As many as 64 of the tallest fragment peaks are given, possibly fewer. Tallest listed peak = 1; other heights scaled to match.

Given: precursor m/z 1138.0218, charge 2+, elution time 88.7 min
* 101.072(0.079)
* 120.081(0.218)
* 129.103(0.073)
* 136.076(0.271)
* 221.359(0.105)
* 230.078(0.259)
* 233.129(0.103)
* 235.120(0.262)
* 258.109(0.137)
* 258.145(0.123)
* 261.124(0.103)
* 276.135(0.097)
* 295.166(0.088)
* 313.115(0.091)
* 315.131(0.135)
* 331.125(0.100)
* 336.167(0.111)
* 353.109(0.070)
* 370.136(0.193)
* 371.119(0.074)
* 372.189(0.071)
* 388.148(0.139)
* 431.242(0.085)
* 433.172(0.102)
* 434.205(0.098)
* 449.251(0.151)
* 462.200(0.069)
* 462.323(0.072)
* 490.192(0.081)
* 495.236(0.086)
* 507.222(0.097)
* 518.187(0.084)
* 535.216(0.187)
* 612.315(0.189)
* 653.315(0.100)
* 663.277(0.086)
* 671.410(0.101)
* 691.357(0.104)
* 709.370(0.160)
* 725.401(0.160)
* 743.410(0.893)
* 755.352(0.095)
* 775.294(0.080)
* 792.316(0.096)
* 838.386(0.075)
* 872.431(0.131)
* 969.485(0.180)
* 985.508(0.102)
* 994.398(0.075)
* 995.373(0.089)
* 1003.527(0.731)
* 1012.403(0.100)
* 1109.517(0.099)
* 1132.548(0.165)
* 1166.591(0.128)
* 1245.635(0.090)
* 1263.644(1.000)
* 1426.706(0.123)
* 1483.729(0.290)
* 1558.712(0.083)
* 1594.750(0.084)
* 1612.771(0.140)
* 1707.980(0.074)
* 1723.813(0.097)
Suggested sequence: NDTGFQEGYPYPYPHTLYL (confidence 0.99)
PTMs: none
Formula: C108H143N23O32
Calculated monoisotopic mass: 2274.0269 Da
Stretches of unproven order: N1-D2, P12-Y13, P14-L17, Y18-L19
Assignments:
* 101.072(0.079) (immonium Q)
* 120.081(0.218) (immonium F)
* 129.103(0.073) (unknown)
* 136.076(0.271) (immonium Y)
* 221.359(0.105) (unknown)
* 230.078(0.259) (b2)
* 233.129(0.103) (internal YP-CO)
* 235.120(0.262) (internal PH)
* 258.109(0.137) (internal QE)
* 258.145(0.123) (unknown)
* 261.124(0.103) (internal YP)
* 276.135(0.097) (internal FQ)
* 295.166(0.088) (y2)
* 313.115(0.091) (b3-H2O)
* 315.131(0.135) (internal QEG)
* 331.125(0.100) (b3)
* 336.167(0.111) (internal PHT)
* 353.109(0.070) (unknown)
* 370.136(0.193) (b4-H2O)
* 371.119(0.074) (b4-NH3)
* 372.189(0.071) (unknown)
* 388.148(0.139) (b4)
* 431.242(0.085) (unknown)
* 433.172(0.102) (unknown)
* 434.205(0.098) (internal TGFQ)
* 449.251(0.151) (internal PHTL)
* 462.200(0.069) (internal GFQE)
* 462.323(0.072) (unknown)
* 490.192(0.081) (unknown)
* 495.236(0.086) (internal PYPH)
* 507.222(0.097) (a5)
* 518.187(0.084) (b5-NH3)
* 535.216(0.187) (b5)
* 612.315(0.189) (internal PHTLY)
* 653.315(0.100) (unknown)
* 663.277(0.086) (b6)
* 671.410(0.101) (unknown)
* 691.357(0.104) (unknown)
* 709.370(0.160) (internal PYPHTL)
* 725.401(0.160) (y6-H2O)
* 743.410(0.893) (y6)
* 755.352(0.095) (internal PYPYPH)
* 775.294(0.080) (b7-NH3)
* 792.316(0.096) (b7)
* 838.386(0.075) (unknown)
* 872.431(0.131) (unknown)
* 969.485(0.180) (unknown)
* 985.508(0.102) (y8-H2O)
* 994.398(0.075) (b9-H2O)
* 995.373(0.089) (b9-NH3)
* 1003.527(0.731) (y8)
* 1012.403(0.100) (b9)
* 1109.517(0.099) (unknown)
* 1132.548(0.165) (unknown)
* 1166.591(0.128) (y9)
* 1245.635(0.090) (y10-H2O)
* 1263.644(1.000) (y10)
* 1426.706(0.123) (y11)
* 1483.729(0.290) (y12)
* 1558.712(0.083) (unknown)
* 1594.750(0.084) (y13-H2O)
* 1612.771(0.140) (y13)
* 1707.980(0.074) (unknown)
* 1723.813(0.097) (y14-NH3)

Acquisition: This sample is of Homo sapiens origin. The sample: material: bladder tissue; method: LC-MS/MS, Q Exactive HF. Fragmentation was done with HCD.